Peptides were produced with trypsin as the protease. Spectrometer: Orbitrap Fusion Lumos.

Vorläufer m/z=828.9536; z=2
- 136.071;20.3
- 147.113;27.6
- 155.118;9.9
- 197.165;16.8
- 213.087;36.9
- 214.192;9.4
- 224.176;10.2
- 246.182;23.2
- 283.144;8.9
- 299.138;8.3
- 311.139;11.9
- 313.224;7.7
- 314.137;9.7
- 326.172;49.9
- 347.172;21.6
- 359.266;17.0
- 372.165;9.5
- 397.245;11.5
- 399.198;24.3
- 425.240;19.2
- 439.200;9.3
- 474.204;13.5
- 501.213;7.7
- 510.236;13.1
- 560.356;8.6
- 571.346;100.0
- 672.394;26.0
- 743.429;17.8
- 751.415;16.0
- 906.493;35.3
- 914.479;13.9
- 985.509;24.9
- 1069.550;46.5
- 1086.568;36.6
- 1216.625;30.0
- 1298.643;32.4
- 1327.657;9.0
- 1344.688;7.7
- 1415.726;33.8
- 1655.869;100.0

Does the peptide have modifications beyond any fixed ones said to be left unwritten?
Negative.

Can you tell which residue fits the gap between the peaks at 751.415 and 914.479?
For a gap of 163.064, the match is tyrosine (Y), with residue mass 163.063.

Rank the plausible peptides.
KIAQFYYATPDLVK - secure

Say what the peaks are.
147.11 = y(1); 213.09 = internal PD; 214.19 = a(2); 224.18 = b(2)-H2O; 246.18 = y(2); 283.14 = internal FY-CO; 311.14 = internal FY; 313.22 = b(3); 314.14 = internal TPD; 326.17 = internal PDL; 347.17 = internal AQF; 359.27 = y(3); 425.24 = internal PDLV; 439.20 = internal QFY; 474.20 = internal FYY; 510.24 = internal AQFY; 571.35 = y(5); 672.39 = y(6); 743.43 = y(7); 751.42 = b(6); 906.49 = y(8); 914.48 = b(7); 985.51 = b(8); 1069.55 = y(9); 1086.57 = b(9); 1216.63 = y(10); 1298.64 = b(11); 1327.66 = y(11)-NH3; 1344.69 = y(11); 1415.73 = y(12)

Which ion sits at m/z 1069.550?
Peak m/z 1069.550 -> y(9): the last 9 residues (YYATPDLVK), charge 1+.

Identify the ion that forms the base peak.
The signal at m/z 571.346 is annotated y(5): the last 5 residues (PDLVK), charge 1+.

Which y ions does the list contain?
y1, y2, y3, y5, y6, y7, y8, y9, y10, y11 and y12.

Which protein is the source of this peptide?
Multifunctional fusion protein (g.33760, A0A1B6GJ23, Cuerna arida), residues 95 to 108.